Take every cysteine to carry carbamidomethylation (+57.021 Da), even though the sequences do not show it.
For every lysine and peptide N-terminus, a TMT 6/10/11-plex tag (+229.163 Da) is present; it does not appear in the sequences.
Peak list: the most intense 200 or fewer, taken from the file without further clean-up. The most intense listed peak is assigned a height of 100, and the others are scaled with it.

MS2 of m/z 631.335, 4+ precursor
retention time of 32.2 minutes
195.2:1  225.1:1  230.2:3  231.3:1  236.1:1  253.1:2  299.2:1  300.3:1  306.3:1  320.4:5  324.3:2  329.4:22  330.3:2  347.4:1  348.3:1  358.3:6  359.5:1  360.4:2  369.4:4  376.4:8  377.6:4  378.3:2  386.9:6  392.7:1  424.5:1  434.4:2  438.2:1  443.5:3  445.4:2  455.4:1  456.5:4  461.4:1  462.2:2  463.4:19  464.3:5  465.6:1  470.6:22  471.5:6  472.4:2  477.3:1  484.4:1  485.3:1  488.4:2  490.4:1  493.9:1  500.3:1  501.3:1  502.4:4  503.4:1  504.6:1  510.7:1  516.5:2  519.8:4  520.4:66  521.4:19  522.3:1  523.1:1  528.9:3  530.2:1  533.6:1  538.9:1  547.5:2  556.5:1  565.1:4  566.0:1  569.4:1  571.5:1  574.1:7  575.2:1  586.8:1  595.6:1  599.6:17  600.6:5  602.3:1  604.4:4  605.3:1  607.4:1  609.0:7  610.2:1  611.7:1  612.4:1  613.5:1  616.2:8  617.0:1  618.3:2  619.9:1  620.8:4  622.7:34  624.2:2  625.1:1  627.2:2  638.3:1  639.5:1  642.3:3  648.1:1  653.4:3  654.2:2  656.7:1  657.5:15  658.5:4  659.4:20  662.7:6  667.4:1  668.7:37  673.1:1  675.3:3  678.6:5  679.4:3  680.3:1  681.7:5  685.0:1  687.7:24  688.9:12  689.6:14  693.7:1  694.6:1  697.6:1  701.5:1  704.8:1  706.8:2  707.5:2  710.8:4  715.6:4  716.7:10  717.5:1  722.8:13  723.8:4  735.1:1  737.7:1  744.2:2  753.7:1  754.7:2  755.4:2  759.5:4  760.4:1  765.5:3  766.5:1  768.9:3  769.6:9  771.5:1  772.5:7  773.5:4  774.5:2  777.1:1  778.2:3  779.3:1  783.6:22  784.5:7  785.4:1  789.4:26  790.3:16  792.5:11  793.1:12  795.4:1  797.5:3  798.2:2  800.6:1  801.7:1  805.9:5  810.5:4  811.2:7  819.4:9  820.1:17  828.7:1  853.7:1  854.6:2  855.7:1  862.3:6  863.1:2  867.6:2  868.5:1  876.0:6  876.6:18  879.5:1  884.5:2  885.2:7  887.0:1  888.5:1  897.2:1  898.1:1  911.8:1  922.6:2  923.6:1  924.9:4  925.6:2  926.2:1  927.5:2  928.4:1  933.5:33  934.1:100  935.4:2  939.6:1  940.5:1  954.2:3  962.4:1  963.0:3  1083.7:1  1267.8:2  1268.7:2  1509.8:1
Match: QLQPSRPGPGECTLDHGSK
Certainty: firm
Elemental formula: C101[13C]8H178N30[15N]2O34S | Monoisotopic mass: 2521.3113 Da | Intensity explained: 42% | Cleavages seen: 11 of 18 | Protein: Tonsoku-like protein (TONSL, Q96HA7) | Position in protein: 1354-1372 | Measured neutral mass: 2521.311 Da | Residues whose order the peaks leave open: L2-Q3, P4-S5, P7-G8, P9-T13
Ions assigned:
* 329.4 = y4(2+)
* 376.4 = y1
* 386.9 = y5(2+)
* 463.4 = y2
* 464.3 = y2 13C
* 470.6 = b6(2+)
* 502.4 = y3-18
* 503.4 = y3-18 13C
* 520.4 = y3
* 521.4 = y3 13C
* 547.5 = b8(2+)
* 599.6 = b3
* 600.6 = b3 13C
* 657.5 = y4
* 658.5 = y4 13C
* 668.7 = b16(3+)
* 678.6 = b4-18
* 679.4 = b4-18 13C
* 687.7 = b17(3+)
* 715.6 = y11(2+)
* 716.7 = b18(3+) or y18-18(3+)
* 722.8 = y18(3+)
* 772.5 = y5
* 773.5 = y5 13C
* 783.6 = b5
* 784.5 = b5 13C
* 792.5 = y13(2+)
* 819.4 = b13(2+)
* 876.0 = b14(2+)
* 922.6 = b6-17
* 923.6 = b6-17 13C
* 933.5 = b15(2+)

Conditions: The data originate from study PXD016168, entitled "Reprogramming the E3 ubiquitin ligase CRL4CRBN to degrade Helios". Sample organism: Homo sapiens. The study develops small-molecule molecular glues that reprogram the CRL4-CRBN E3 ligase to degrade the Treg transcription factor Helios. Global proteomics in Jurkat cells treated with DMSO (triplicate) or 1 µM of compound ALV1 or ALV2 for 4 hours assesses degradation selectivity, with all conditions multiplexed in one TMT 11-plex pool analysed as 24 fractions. Experimental condition: run type: fraction series; strain: Jurkat; material: cells; health: T-cell acute lymphoblastic leukemia cell line; time: 4 hours; tmt channels: vehicle (DMSO) x3, ALV1 1 µM, ALV2 1 µM; fraction: 18. Peptides were produced with trypsin as the protease. Run on Orbitrap Fusion Lumos, fragmented with CID. The fragment scans are low resolution (about ±0.5 m/z).